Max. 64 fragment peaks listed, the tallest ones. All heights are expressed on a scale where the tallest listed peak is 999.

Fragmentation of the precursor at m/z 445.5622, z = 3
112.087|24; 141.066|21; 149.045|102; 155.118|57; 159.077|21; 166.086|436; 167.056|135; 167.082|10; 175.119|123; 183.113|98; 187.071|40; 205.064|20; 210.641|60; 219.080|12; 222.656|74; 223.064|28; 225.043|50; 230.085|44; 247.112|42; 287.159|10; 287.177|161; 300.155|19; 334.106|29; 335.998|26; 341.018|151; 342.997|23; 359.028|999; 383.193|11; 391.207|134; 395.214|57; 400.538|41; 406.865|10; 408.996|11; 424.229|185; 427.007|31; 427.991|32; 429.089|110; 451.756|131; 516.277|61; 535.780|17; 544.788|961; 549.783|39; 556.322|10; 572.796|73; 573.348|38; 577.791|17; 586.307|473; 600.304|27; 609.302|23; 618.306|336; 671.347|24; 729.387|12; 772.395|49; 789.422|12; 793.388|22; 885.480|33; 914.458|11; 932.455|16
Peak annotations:
y1: 175.12
y3++: 222.66
y4: 573.35
y4++: 287.18
y6: 789.42
y6++: 395.21
y7++: 451.76
y8++: 516.28
y9++: 544.79
y10++: 618.31
b2: 247.11
y4-NH3: 556.32
y5-NH3: 671.35
y6-NH3: 772.40
y7-NH3: 885.48
y9-H2O++: 535.78
y10-CH4SO++: 586.31
y10-H2O++: 609.30
b2-CH4SO: 183.11
p-CH4SO+++: 424.23
internal-GEL: 300.16
internal-M(ox)GE: 334.11
Imm-R-NH3: 112.09
Peptide: VM(ox)GELTDELRR [99%]
Modified residues: oxidation on M2
Molecular formula: C54H95N17O20S
Precursor error: -0.9 ppm
Bond coverage: 8 of 10
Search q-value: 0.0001
Source protein: Membrane protein (pilM, P74186)
Protein positions: 280-290
Organism: Synechocystis sp.
Precursor neutral mass: 1333.665 Da

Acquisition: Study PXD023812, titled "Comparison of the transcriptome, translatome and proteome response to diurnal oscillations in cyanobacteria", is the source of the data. This one is from Synechocystis sp. PCC 6803 substr. GT-I. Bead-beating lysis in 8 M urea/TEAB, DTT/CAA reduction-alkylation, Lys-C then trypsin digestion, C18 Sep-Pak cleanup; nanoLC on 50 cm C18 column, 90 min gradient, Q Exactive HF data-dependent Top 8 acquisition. Sample details: strain: PCC 6803 substrain GT-I; material: cells; medium: BG-11; setting: turbidostat photobioreactor, artificial day-night light regime, 7% CO2. The digest was prepared with trypsin. Peptides were fragmented with HCD and the spectra were recorded on Q Exactive HF.